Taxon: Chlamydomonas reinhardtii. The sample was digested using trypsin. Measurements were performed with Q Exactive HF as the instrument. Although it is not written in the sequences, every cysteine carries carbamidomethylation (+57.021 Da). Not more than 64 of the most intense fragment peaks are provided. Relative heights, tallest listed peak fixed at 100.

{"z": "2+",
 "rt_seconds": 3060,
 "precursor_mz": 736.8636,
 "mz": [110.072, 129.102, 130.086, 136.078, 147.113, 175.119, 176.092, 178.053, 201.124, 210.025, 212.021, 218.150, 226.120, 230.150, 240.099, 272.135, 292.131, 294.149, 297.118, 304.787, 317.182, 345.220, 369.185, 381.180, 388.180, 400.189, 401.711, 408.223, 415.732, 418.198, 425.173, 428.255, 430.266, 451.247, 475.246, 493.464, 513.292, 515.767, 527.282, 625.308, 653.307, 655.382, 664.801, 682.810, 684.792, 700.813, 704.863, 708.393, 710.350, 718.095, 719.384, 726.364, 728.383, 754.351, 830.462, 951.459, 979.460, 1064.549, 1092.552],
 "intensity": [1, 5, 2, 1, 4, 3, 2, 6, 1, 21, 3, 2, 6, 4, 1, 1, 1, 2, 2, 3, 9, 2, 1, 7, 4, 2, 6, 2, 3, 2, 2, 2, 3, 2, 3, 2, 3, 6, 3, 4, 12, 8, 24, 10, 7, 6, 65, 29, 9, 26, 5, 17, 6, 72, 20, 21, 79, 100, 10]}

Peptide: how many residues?
Peptide length = 12 residues.

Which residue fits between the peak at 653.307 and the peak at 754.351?
The two peaks differ by 101.044; this matches threonine (T), residue mass 101.048.

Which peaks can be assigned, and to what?
y1 +K 147.113 | y2 +M[Oxidation] 294.149 | y3 +S 381.180 | y6 +PQI 719.384 | b2 +RD 272.135 | b5 +FAY 653.307 | b6 +T 754.351 | b8 +PQ 979.460 | b9 +I 1092.552 | y1-H2O 129.102 | y1-NH3 130.086 | y2-CH4SO 230.150 | y3-CH4SO 317.182 | y4-CH4SO 430.266 | y6-CH4SO 655.382 | y7-H2O^2+ 401.711 | a5 625.308 | a9 1064.549 | precursor-CH4SO^2+ 704.863 | Y immonium 136.078

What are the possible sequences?
1. RDFAYTPQISM[Oxidation]K | 0.99

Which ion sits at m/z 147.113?
The annotation at m/z 147.113 is y1, which stands for the last residue (K), charge 1+.

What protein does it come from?
3-beta hydroxysteroid dehydrogenase/isomerase domain-containing protein (CHLRE_12g518650v5, A8J664), residues 353 to 364.

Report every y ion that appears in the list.
y1, y2, y3 and y6.

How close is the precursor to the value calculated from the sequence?
The deviation from the calculated m/z of 736.8638 is -0.2 ppm.